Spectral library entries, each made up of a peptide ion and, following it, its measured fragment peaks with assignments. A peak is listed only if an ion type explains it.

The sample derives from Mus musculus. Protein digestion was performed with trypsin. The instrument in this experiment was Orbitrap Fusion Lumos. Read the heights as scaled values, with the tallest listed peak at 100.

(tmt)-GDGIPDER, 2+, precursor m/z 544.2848
157.109; 1 y1-H2O,
158.093; 6 y1-NH3,
175.119; 42 y1,
185.092; 3 int. PD-CO,
213.087; 8 int. PD,
230.171; 12 cleaved tag,
245.077; 2 int. DE,
259.197; 1 a1,
286.152; 7 y2-H2O,
287.135; 8 y2-NH3,
287.192; 2 b1,
304.162; 100 y2,
342.130; 5 int. PDE,
402.162; 1 y3-NH3,
402.219; 14 b2,
431.244; 1 a3,
459.241; 27 b3,
499.216; 10 y4-NH3,
516.242; 5 y4,
535.278; 2 precursor-H2O^2+,
554.314; 1 b4-H2O,
572.325; 32 b4,
669.378; 2 b5,
686.347; 17 y6,
784.350; 2 y7-NH3,
784.404; 32 b6
Confidence: secure, 99%